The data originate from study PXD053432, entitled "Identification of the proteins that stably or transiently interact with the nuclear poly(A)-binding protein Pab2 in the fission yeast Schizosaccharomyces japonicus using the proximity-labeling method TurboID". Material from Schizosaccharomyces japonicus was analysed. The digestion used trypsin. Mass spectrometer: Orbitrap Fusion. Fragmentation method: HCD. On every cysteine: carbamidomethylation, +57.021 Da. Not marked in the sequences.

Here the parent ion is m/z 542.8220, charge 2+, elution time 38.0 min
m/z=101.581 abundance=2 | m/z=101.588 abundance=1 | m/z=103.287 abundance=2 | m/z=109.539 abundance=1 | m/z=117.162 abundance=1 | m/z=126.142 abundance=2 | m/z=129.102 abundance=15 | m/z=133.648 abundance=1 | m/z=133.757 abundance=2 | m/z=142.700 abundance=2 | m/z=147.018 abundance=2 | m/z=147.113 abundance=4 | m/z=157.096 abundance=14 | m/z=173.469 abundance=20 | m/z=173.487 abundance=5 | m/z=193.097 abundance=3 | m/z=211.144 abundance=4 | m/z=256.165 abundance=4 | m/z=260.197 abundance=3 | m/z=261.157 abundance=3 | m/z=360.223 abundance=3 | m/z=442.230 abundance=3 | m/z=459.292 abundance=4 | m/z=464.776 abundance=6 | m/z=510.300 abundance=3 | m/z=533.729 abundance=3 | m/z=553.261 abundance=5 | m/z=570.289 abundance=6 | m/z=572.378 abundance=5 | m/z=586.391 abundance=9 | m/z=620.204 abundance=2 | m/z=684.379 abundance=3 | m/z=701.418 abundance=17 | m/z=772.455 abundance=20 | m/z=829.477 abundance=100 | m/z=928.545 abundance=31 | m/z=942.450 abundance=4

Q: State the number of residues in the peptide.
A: 11 residues in total.

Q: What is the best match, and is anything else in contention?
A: GVVGADLNVIK (99%)

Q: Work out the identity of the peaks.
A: 129.102 a(2); 147.113 y(1); 157.096 b(2); 256.165 b(3); 260.197 y(2); 442.230 int DLNV; 464.776 y(9)^2; 586.391 y(5); 701.418 y(6); 772.455 y(7); 829.477 y(8); 928.545 y(9)

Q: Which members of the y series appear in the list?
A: y1, y2, y5, y6, y7, y8 and y9.